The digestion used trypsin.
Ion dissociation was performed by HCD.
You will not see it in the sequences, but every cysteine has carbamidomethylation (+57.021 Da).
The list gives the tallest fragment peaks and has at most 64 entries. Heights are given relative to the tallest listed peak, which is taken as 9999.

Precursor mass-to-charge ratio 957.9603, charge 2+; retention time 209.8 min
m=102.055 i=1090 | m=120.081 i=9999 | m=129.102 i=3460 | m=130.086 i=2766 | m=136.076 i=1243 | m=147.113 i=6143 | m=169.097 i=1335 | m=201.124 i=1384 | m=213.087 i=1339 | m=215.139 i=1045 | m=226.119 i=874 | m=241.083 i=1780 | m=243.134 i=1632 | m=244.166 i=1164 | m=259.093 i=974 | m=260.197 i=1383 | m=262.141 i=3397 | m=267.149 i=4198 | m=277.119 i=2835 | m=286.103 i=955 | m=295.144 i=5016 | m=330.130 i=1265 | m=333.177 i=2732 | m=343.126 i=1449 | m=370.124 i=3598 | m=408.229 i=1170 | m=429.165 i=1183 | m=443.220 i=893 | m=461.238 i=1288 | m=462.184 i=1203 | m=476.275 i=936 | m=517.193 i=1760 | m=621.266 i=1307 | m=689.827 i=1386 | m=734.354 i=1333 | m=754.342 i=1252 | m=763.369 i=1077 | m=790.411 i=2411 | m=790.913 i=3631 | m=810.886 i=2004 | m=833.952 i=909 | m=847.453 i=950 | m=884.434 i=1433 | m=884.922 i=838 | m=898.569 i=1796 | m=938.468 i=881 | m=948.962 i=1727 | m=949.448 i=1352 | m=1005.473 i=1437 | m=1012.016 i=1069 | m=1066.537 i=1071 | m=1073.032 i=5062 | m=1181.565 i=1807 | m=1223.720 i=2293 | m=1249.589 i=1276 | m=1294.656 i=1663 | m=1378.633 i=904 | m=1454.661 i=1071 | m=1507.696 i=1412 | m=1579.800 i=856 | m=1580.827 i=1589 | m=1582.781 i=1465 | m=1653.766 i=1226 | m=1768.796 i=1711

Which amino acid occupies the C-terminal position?
The residue is lysine (K).

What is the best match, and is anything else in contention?
FFIEEMIRDLCQADK
Match confidence: high, 99%
Runners-up: none

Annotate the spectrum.
120.081 = imm. F | 147.113 = y1 | 295.144 = b2 | 267.149 = a2 | 129.102 = y1-H2O | 262.141 = y2 | 130.086 = y1-NH3 | 333.177 = y3 | 810.886 = y13++ | 1181.565 = b9 | 241.083 = int EE-H2O | 948.962 = parent-H2O++ | 1768.796 = b14 | 1294.656 = b10 | 243.134 = int IE | 1005.473 = y8 | 884.434 = y14++ | 1507.696 = y12 | 689.827 = y11++ | 949.448 = parent-NH3++ | 734.354 = y6 | 621.266 = y5 | 461.238 = y4 | 1249.589 = y10 | 754.342 = y12++ | 1653.766 = b13 | 408.229 = b3 | 102.055 = imm. E | 1066.537 = b8 | 1454.661 = b11 | 215.139 = int IE-CO | 259.093 = int EE | 1378.633 = y11 | 443.220 = y4-H2O | 884.922 = b14++